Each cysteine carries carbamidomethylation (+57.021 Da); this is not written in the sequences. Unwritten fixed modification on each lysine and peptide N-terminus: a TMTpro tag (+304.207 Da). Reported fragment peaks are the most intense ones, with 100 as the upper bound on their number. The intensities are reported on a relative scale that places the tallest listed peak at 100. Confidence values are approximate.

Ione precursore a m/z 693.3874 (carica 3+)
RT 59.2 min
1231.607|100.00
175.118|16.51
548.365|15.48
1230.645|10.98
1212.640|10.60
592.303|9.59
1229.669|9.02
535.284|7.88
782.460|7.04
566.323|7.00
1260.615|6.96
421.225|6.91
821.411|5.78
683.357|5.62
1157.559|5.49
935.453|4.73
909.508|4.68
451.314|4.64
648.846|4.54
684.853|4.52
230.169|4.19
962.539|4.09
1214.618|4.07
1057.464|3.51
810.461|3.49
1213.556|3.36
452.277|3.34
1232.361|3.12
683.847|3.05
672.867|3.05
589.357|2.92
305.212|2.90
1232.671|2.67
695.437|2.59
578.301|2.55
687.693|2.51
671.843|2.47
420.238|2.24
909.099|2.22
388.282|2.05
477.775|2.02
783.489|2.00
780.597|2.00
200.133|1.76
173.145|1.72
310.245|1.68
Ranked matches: {"NGIHDLDNISFPK": 0.99}
PTMs: only the fixed ones
Mass error: -2.4 ppm
Matched intensity: 24%
Bonds covered: 9 of 12
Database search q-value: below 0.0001
Neutral mass: 2077.140 Da
Residues whose order the peaks leave open: N1-I3, H4-D5
Assigned peaks: 451.314 -> y1, 548.365 -> y2, 695.437 -> y3, 782.460 -> y4, 589.357 -> b3, 421.225 -> b5++, 477.775 -> b6++, 535.284 -> b7++, 592.303 -> b8++, 648.846 -> b9++, 683.357 -> b10-H2O++, 683.847 -> b10-NH3++, 305.212 -> cleaved tag

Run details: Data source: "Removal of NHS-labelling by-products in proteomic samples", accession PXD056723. The study covers Homo sapiens and Bos taurus. Cleavage enzyme: trypsin. Acquired on Orbitrap Ascend with HCD.